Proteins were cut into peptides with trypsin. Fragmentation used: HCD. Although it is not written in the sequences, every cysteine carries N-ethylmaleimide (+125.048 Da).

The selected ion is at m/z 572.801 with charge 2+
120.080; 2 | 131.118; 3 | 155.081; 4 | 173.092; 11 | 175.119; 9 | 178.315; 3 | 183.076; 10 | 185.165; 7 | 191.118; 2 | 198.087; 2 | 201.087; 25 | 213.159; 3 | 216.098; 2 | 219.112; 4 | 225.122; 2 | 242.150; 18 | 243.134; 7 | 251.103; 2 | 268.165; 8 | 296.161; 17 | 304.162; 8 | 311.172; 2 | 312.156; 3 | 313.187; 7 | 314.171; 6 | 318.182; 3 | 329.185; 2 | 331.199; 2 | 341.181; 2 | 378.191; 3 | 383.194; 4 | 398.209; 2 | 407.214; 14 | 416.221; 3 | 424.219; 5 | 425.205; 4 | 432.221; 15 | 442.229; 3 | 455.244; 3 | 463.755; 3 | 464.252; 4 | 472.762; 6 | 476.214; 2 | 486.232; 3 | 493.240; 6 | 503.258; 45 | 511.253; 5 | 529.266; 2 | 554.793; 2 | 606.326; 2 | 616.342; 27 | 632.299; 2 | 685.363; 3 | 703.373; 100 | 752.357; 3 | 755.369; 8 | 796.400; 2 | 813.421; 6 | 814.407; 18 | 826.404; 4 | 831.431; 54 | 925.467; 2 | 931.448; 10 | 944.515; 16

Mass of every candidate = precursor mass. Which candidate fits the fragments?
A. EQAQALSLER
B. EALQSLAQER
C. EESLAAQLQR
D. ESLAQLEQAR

Option B. Matched fragment ions of the b and y series: 2 for A, 14 for B, 1 for C and 4 for D.

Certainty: 0.99
Peaks accounted for:
| m/z | ion |
|---|---|
| 173.09 | a2 |
| 175.12 | y1 |
| 183.08 | b2-H2O |
| 198.09 | internal QS-H2O |
| 201.09 | b2 |
| 216.10 | internal QS |
| 242.15 | internal LQ |
| 296.16 | b3-H2O |
| 304.16 | y2 |
| 311.17 | internal LQS-H2O |
| 313.19 | internal ALQ |
| 314.17 | b3 |
| 329.19 | internal LQS |
| 407.21 | y7-H2O^2 |
| 416.22 | y7^2 |
| 424.22 | b4-H2O |
| 425.21 | b4-NH3 |
| 432.22 | y3 |
| 442.23 | b4 |
| 463.76 | y8-H2O^2 |
| 464.25 | y8-NH3^2 |
| 472.76 | y8^2 |
| 486.23 | y4-NH3 |
| 503.26 | y4 |
| 511.25 | b5-H2O |
| 529.27 | b5 |
| 616.34 | y5 |
| 685.36 | y6-H2O |
| 703.37 | y6 |
| 813.42 | y7-H2O |
| 814.41 | y7-NH3 |
| 831.43 | y7 |
| 944.52 | y8 |